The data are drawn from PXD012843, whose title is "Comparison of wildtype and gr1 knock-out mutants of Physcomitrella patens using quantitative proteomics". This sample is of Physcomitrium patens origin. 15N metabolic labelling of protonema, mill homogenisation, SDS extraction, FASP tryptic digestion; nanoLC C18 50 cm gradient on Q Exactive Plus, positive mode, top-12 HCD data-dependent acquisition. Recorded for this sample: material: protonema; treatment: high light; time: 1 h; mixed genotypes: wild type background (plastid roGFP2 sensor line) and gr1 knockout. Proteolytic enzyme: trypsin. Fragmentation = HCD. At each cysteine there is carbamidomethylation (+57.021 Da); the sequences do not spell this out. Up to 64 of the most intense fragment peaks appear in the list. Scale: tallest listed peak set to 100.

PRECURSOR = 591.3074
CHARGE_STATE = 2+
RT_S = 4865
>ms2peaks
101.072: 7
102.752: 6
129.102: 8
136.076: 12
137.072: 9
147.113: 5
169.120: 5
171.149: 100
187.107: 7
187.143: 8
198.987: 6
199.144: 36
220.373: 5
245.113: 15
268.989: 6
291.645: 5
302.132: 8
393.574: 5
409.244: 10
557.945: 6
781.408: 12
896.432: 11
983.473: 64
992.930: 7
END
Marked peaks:
| m/z | ion |
|---|---|
| 147.113 | y1 |
| 409.244 | y3 |
| 781.408 | y7 |
| 896.432 | y8 |
| 983.473 | y9 |
| 199.144 | b2 |
| 129.102 | y1-H2O |
| 171.149 | a2 |
| 187.107 | internal VS |
| 302.132 | internal VSD |
| 136.076 | imm Y |
First choice: VVSDASVDYVK, high, 99%
Modified residues: none | Explained intensity: 75% | Bonds covered: 5 of 10 | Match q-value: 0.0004 | Protein's organism: Physcomitrium patens | Precursor neutral mass: 1180.600 Da | Residues whose order the peaks leave open: A5-D8, Y9-V10